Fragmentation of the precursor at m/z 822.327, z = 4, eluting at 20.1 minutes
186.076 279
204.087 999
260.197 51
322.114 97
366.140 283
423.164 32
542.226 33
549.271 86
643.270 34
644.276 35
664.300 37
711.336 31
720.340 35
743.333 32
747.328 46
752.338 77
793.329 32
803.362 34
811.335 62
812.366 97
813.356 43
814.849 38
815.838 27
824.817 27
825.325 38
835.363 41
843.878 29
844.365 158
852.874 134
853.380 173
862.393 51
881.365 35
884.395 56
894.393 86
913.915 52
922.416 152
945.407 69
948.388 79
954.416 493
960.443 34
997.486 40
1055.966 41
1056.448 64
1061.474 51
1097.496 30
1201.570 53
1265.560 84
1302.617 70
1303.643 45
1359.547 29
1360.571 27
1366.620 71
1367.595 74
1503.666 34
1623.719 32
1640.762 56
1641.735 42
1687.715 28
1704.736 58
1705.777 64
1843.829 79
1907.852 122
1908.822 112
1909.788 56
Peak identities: 186.08 is ox HexNAc-H2O, 204.09 is ox HexNAc, 260.20 is y2+, 322.11 is b3-NH3+, 366.14 is ox HexHexNAc, 423.16 is b4-NH3+, 549.27 is y4+, 644.28 is b6+, 664.30 is y5+, 720.34 is y12-CH4SO++, 743.33 is y12-H2O++, 747.33 is y6-CH4SO+, 752.34 is y12++, 793.33 is y6-H2O+, 811.34 is y6+, 852.87 is Y0++, 853.38 is Y0++ M+1, 884.40 is y7-CH4SO+, 948.39 is y7+, 954.42 is Y1++, 1055.97 is Y2++, 1061.47 is y8+, 1201.57 is y10-CH4SO+, 1265.56 is y10+, 1302.62 is y11-CH4SO+, 1366.62 is y11+, 1503.67 is y12+, 1704.74 is Y0+, 1907.85 is Y1+
Candidate: SN[Glycan:HexNAc3Hex6]HTGFLHM[Oxidation]DC[Carbamidomethyl]EIK
Certainty: fairly high
Modified residues: an N-glycan of composition HexNAc3Hex6 on N2, oxidation on M9 and carbamidomethylation on C11
Calculated monoisotopic mass: 3285.2946 Da
Protein match: Inactive rhomboid protein 2 (RHBDF2, Q6PJF5)
Taxon: Homo sapiens
Measured neutral mass: 3285.279 Da
Residues the ladder does not order: S1-N2, G5-F6, C11-E12, I13-K14

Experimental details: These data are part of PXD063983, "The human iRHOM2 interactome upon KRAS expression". The specimen is from Homo sapiens. Sample details: material: cells (anti-HA immunoprecipitate); genotype: HA-iRhom2 wild type; treatment: KRAS G12V expression; medium: DMEM high glucose with 10% FBS; extract: anti-HA pull-down, on-bead tryptic digest. Digested with trypsin. Which instrument and fragmentation? Q Exactive and HCD.